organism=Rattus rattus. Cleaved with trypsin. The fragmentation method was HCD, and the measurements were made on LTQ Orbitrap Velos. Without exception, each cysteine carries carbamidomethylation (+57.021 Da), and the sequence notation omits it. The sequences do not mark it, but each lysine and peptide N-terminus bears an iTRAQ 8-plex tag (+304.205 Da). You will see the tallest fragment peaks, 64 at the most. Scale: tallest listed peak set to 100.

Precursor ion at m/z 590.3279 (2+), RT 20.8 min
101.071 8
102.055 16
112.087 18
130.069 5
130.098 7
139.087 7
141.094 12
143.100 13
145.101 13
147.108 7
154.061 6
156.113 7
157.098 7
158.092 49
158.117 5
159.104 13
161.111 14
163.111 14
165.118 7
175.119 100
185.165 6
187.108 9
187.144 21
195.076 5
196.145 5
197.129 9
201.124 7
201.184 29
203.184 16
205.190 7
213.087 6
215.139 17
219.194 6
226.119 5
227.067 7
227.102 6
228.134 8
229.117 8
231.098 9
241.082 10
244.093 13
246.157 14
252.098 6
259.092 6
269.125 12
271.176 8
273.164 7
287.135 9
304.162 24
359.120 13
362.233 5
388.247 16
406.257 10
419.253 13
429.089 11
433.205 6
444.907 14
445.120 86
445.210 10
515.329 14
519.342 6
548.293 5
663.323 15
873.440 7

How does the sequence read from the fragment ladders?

Precursor: m/z 590.3279; charge: 2+; neutral mass: 1178.641 Da.

y fragments, read from the C-terminus, starting with one water and one proton (19.018):
y1 175.119: +156.101 = R
y2 304.162: +129.043 = E
y3 433.205: +129.043 = E
Delta mass, final y ion to intact peptide (MH+): 746.44 = a gap (residues unknown)

b series, reading in from the N-terminus, initial value a proton (1.007):
b1 406.257: +405.250 = T with the terminal +304.21
b2 519.342: +113.085 = L/I

From b 519.342, y 433.205 and the neutral mass: 228.11 = a mass that would fit D + L/I, or E + V, or M + P

That gives TL[gap 228.11]EER; these steps do not settle the rest. Leu and Ile weigh the same, so both are written L.

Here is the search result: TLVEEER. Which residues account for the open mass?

Gap 228.11 -> VE (228.111)
Calculated mass 1178.645 Da; observed 1178.641 Da.

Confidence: 99%
Interpreted peaks: Imm-E = 102.055; Imm-R-NH3 = 112.087; y1-NH3 = 158.092; y1 = 175.119; y2-NH3 = 287.135; y2 = 304.162; b1 = 406.257; y3 = 433.205; b2 = 519.342